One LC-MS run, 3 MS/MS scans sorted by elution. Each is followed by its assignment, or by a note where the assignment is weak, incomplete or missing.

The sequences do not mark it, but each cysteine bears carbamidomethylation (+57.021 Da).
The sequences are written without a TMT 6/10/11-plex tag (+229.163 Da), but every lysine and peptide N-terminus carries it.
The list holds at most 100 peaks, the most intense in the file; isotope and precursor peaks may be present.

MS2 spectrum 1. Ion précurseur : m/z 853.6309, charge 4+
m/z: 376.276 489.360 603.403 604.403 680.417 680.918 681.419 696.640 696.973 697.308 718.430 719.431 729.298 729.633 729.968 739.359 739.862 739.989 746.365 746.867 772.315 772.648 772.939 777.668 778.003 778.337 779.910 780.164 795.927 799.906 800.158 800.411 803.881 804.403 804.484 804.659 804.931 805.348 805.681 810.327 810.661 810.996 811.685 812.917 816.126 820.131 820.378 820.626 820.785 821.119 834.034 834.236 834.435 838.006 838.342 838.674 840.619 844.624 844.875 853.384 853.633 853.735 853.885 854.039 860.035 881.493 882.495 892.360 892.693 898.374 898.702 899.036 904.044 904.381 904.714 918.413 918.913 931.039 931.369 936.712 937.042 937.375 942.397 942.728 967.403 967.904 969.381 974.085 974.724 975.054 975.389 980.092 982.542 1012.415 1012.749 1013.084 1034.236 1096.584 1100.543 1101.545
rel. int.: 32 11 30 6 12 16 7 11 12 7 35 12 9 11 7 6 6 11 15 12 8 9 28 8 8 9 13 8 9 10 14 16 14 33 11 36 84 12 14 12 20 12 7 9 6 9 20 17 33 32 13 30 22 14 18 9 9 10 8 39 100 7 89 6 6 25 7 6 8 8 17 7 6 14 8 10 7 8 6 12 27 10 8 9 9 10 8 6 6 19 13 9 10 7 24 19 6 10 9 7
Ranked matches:
1. YSLQCERQNT(+79.97)DNDHDENTYDNIK isolated at M+1	0.85
2. YS(+79.97)LQCERQNTDNDHDENTYDNIK isolated at M+1	0.10
PTMs: phosphorylation on T10
Bond coverage: 9 of 22
Taxon: Plasmodium falciparum
Identified fragments for the leading candidate:
mz,ion
376.276,y1+
489.360,y2+
603.403,y3+
604.403,y3+ isotope
718.430,y4+
719.431,y4+ isotope
729.298,b15+++
729.633,b15+++ isotope
729.968,b15+++ 2nd isotope
739.359,y10++
739.862,y10++ isotope
746.365,b10-H3PO4++
746.867,b10-H3PO4++ isotope
772.315,b16+++
772.648,b16+++ isotope
803.881,b11-H3PO4++
810.327,b17+++
810.661,b17+++ isotope
810.996,b17+++ 2nd isotope
853.384,prec++++
853.633,prec++++ isotope
853.885,prec++++ 2nd isotope
881.493,y5+
882.495,y5+ isotope
918.413,b13-H3PO4++
918.913,b13-H3PO4++ isotope
936.712,b20+++
937.042,b20+++ isotope
937.375,b20+++ 2nd isotope
967.403,b13++
967.904,b13++ isotope
974.724,b21+++
975.054,b21+++ isotope
975.389,b21+++ 2nd isotope
982.542,y6+
1012.415,b22+++
1012.749,b22+++ isotope
1013.084,b22+++ 2nd isotope
1096.584,y7+

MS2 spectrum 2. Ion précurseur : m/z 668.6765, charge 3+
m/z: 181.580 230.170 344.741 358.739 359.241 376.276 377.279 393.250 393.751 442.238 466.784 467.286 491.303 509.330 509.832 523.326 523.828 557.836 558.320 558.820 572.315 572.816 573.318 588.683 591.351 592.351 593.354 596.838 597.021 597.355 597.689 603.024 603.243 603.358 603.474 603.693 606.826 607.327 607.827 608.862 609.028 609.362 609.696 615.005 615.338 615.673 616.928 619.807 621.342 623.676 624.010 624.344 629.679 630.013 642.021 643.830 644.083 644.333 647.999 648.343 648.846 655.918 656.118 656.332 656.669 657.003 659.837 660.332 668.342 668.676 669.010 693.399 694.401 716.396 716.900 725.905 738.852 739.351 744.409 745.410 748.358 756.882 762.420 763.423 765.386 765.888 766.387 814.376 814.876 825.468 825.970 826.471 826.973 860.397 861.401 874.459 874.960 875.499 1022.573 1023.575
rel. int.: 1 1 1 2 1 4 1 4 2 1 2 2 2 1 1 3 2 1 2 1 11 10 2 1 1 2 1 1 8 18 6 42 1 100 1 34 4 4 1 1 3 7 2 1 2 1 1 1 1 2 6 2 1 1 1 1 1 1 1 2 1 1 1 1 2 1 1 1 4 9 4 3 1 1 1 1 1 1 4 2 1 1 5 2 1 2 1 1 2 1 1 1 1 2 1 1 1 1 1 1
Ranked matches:
1. KES(+79.97)FLS(+79.97)TTDK isolated at M+1	0.99
PTMs: phosphorylation on S3 and phosphorylation on S6
Bond coverage: 7 of 9
Taxon: Plasmodium falciparum
Identified fragments:
mz,ion
230.170,tag ion
358.739,b2++
359.241,b2++ isotope
376.276,y1+
377.279,y1+ isotope
393.250,b3-H3PO4++
393.751,b3-H3PO4++ isotope
442.238,b3++
466.784,b4-H3PO4++
467.286,b4-H3PO4++ isotope
491.303,y2+
523.326,b5-H3PO4++
523.828,b5-H3PO4++ isotope
572.315,b5++
572.816,b5++ isotope
573.318,b5++ 2nd isotope
592.351,y3+
593.354,y3+ isotope
606.826,b6-H3PO4++
607.327,b6-H3PO4++ isotope
607.827,b6-H3PO4++ 2nd isotope
668.342,prec+++
668.676,prec+++ isotope
669.010,prec+++ 2nd isotope
693.399,y4+
694.401,y4+ isotope
762.420,y5-H3PO4+
763.423,y5-H3PO4+ isotope
765.386,b9-H3PO4++
765.888,b9-H3PO4++ isotope
766.387,b9-H3PO4++ 2nd isotope
814.376,b9++
814.876,b9++ isotope
860.397,y5+
861.401,y5+ isotope
875.499,y6-H3PO4+
1022.573,y7-H3PO4+
1023.575,y7-H3PO4+ isotope

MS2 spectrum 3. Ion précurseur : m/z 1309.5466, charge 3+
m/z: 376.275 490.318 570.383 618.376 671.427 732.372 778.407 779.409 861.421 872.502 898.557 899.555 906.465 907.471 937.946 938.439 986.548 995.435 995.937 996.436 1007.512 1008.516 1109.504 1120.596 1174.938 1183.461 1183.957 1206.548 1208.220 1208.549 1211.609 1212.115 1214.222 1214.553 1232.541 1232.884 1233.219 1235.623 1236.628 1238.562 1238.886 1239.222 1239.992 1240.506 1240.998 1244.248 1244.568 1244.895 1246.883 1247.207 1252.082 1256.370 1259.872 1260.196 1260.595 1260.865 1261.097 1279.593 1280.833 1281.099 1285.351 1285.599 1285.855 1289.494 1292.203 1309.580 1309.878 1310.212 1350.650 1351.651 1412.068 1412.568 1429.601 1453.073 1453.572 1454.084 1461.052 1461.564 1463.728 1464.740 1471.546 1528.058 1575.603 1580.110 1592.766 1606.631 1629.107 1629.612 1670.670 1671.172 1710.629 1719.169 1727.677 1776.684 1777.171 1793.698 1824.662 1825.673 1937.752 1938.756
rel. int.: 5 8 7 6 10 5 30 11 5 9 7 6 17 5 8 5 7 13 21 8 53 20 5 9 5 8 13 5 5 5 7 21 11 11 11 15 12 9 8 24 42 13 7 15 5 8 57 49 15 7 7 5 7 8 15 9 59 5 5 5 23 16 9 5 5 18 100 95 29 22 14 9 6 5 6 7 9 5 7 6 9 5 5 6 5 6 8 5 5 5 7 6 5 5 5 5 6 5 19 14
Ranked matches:
1. INITSNNS(+79.97)DCS(+79.97)DNIS(+79.97)TEEIDDITQCQNK	0.50
2. INITSNNS(+79.97)DCS(+79.97)DNIST(+79.97)EEIDDITQCQNK	0.45
Taxon: Plasmodium falciparum
Identified fragments for the leading candidate:
mz,ion
376.275,y1+
490.318,y2+
570.383,b3+
618.376,y3+
671.427,b4+
732.372,y10++
778.407,y4+
779.409,y4+ isotope
861.421,y12++
872.502,b6+
906.465,y5+
907.471,y5+ isotope
986.548,b7+
995.435,y14++
995.937,y14++ isotope
996.436,y14++ 2nd isotope
1007.512,y6+
1008.516,y6+ isotope
1120.596,y7+
1235.623,y8+
1236.628,y8+ isotope
1350.650,y9+
1351.651,y9+ isotope
1463.728,y10+
1464.740,y10+ isotope
1528.058,y22++
1592.766,y11+
1710.629,b12+
1824.662,b13+
1825.673,b13+ isotope
1937.752,b14+
1938.756,b14+ isotope

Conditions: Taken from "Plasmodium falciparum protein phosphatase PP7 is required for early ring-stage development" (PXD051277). The sample comes from Plasmodium falciparum 3D7. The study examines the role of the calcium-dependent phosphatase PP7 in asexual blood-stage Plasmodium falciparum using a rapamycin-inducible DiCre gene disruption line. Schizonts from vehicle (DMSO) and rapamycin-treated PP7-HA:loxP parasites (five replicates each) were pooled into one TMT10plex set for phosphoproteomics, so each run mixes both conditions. Recorded for this sample: strain: 3D7 DiCre PP7-HA:loxP; material: schizonts (saponin-lysed parasite pellet); medium: RPMI 1640 with Albumax II in human erythrocytes; extract: SMOAC phosphopeptide enrichment, basic reversed-phase fractionation; tmt channels: vehicle (DMSO) vs rapamycin-induced PP7 disruption, 5 each; fraction: fraction 4. The proteins underwent trypsin digestion. Peptides were fragmented with CID and the spectra were recorded on Orbitrap Eclipse.